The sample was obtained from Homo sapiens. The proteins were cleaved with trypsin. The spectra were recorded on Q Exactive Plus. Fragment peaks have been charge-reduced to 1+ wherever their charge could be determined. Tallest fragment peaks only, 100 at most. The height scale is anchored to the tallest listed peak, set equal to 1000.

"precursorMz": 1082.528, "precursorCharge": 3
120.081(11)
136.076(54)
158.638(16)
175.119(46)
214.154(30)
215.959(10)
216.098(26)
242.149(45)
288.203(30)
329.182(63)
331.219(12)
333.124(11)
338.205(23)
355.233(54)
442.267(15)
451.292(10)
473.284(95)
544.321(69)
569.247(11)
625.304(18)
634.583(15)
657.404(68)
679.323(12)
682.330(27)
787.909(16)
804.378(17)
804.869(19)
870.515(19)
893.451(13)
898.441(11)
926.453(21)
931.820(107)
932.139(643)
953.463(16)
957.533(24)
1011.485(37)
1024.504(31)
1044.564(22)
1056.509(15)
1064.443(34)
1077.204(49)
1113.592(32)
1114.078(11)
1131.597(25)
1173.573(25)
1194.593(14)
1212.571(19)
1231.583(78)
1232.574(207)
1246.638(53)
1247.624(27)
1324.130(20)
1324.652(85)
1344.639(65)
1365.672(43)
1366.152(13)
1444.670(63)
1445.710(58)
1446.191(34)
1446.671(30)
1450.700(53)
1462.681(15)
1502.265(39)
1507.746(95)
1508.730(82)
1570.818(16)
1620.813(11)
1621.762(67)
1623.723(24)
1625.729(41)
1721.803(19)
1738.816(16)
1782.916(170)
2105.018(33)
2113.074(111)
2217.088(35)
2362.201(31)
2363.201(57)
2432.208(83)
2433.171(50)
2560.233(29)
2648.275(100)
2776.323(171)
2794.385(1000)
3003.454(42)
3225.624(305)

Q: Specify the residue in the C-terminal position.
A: R, arginine.

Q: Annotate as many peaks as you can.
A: 175.119 = y1; 288.203 = y2; 473.284 = y4; 544.321 = y5; 657.404 = y6; 870.515 = y8; 957.533 = y9; 1044.564 = y10; 1131.597 = y11; 1246.638 = y12; 1450.700 = y14; 1507.746 = y15; 1620.813 = y16; 1445.710 = y29^2; 625.304 = b6; 682.330 = b7; 953.463 = b10; 1024.504 = b11; 1462.681 = b15; 1625.729 = b16; 1738.816 = b17; 898.441 = b18^2; 1113.592 = y11-18; 1194.593 = b13-18; 679.323 = b14-18^2; 1444.670 = b15-18; 804.378 = b16-18^2; 804.869 = b16-17^2; 1721.803 = b17-17; 120.081 = imm(F); 136.076 = imm(Y)

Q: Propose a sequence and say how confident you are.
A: RAQGPDGGLTASTYSYLGGFDSSSNVLAGQLR (99%)

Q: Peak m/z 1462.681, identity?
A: Ion b15 is the peak at m/z 1462.681: the first 15 residues (RAQGPDGGLTASTYS), charge 1+.

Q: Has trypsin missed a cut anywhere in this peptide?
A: Yes; the enzyme missed 1, after R1.

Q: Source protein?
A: Nicotinate phosphoribosyltransferase (NAPRT, Q6XQN6), residues 172 to 203.

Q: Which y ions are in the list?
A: y1, y2, y4, y5, y6, y8, y9, y10, y11, y12, y14, y15, y16 and y29.